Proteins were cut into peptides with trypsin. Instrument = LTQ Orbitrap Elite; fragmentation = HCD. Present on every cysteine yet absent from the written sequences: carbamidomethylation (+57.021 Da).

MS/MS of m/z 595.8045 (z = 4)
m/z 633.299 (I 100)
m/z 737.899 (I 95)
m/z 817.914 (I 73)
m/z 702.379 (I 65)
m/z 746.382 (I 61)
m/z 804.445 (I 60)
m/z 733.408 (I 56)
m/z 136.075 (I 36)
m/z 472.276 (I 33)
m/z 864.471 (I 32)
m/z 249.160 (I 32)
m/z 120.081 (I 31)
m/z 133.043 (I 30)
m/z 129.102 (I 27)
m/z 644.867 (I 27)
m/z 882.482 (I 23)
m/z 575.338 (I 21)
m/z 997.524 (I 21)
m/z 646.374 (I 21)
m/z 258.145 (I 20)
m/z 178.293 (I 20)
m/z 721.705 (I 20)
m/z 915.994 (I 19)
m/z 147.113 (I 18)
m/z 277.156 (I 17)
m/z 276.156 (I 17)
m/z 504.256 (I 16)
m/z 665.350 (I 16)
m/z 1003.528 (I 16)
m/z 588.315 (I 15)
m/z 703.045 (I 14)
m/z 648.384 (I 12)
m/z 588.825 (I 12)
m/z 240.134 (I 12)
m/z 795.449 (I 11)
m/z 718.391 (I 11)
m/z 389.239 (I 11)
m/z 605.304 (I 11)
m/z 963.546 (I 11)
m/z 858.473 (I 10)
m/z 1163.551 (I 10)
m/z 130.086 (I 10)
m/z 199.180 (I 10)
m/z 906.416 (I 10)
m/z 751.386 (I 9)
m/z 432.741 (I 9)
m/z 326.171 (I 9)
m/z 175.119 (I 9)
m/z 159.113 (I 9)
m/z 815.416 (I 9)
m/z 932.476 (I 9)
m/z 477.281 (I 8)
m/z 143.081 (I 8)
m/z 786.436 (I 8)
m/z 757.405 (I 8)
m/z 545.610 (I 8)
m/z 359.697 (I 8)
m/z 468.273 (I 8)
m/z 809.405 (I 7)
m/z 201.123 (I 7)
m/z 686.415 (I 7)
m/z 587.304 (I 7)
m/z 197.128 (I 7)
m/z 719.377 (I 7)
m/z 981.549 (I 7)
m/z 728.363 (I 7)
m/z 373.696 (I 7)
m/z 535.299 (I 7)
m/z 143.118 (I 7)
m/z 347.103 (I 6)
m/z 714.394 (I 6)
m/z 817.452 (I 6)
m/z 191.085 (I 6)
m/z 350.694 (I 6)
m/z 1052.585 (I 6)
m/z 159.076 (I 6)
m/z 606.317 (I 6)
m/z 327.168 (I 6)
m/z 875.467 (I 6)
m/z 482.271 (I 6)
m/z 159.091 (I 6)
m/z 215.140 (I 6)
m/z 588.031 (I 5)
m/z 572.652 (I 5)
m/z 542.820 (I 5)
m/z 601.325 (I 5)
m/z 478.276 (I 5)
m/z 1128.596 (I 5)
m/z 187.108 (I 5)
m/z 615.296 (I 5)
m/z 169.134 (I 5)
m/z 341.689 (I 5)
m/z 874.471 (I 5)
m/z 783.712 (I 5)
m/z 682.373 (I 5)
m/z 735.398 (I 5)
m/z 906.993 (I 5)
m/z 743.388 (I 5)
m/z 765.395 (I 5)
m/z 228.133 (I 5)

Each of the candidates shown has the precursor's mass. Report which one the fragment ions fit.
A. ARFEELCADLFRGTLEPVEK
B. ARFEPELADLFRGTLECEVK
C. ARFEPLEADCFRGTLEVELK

ARFEELCADLFRGTLEPVEK, candidate A. The matched b and y ions number 14 for A, 2 for B and 4 for C.

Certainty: very high, 99%
Fragment assignments:
b5	633.299
y13(2+)	737.899
y14(2+)	817.914
y12(2+)	702.379
b6	746.382
y4	472.276
F immonium	120.081
C(cam) immonium	133.043
y1-H2O	129.102
y11(2+)	644.867
y2-H2O	258.145
y1	147.113
y2	276.156
b4	504.256
a6	718.391
a5	605.304
y1-NH3	130.086
b7	906.416
internal-EPV	326.171
y14(3+)	545.610
y14-NH3(2+)	809.405
internal-PV	197.128
b6(2+)	373.696
internal-CAD	347.103
internal-GT	159.076
internal-TL	215.140
y5	601.325
internal-PV-CO	169.134